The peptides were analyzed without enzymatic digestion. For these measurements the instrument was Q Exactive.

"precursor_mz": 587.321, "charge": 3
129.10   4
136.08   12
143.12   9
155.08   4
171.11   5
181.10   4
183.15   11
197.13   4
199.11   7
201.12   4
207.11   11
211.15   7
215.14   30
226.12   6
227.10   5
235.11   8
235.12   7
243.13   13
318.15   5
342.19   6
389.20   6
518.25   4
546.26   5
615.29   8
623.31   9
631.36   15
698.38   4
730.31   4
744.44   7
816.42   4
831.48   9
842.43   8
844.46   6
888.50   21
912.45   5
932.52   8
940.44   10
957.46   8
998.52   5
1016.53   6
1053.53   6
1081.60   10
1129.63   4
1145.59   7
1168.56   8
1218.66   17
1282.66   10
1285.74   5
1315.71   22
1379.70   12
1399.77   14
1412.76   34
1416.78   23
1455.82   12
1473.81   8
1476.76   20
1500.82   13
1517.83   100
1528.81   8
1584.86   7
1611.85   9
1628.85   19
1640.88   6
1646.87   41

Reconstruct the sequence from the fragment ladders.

Since the precursor at m/z 587.321 has charge 3+, its neutral mass is 1758.941 Da.

Take water plus a proton (19.018) as the start and read the y series from the C-terminus:
y? 631.36: +612.34 = an unread stretch
y? 744.44: +113.08 = L/I
y? 831.48: +87.04 = S
y? 888.50: +57.02 = G
y? 1129.63: +241.13 = a gap, perhaps L/I + Q
y? 1285.74: +156.11 = R
y? 1416.78: +131.04 = M
y? 1517.83: +101.05 = T
y? 1646.87: +129.04 = E
Last y -> MH+ (whole peptide): 113.08 = L/I

b-ion ladder, read starting at the N-terminus, from a single proton (1.007):
b2 243.13: +242.12 = a gap, perhaps E + L/I, or K + N
b? 1016.53: +773.40 = an unread stretch
b? 1640.88: +624.35 = an unread stretch
Step from the last b ion to MH+ less water: 101.06 = T

Joining the ladders at b 1640.88 and y 631.36: 511.28 = an unread stretch

From these steps alone: LETMR<241.13>GSL<511.28>T. Any L could be I.

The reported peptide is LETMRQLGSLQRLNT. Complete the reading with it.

Gap 241.13 -> QL (241.143)
Gap 511.28 -> QRLN (511.287)
The peptide's calculated mass is 1758.941 Da.

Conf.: near certain
Identified fragments:
| m/z | ion |
|---|---|
| 143.12 | LG-CO internal |
| 171.11 | LG internal |
| 201.12 | SL internal |
| 215.14 | a2 |
| 243.13 | b2 |
| 389.20 | TMR internal |
| 631.36 | y5 |
| 698.38 | b12-H2O++ |
| 744.44 | y6 |
| 831.48 | y7 |
| 888.50 | y8 |
| 912.45 | b8-NH3 |
| 998.52 | b9-H2O |
| 1016.53 | b9 |
| 1129.63 | y10 |
| 1285.74 | y11 |
| 1399.77 | y12-NH3 |
| 1416.78 | y12 |
| 1500.82 | y13-NH3 |
| 1517.83 | y13 |
| 1628.85 | y14-H2O |
| 1640.88 | b14 |
| 1646.87 | y14 |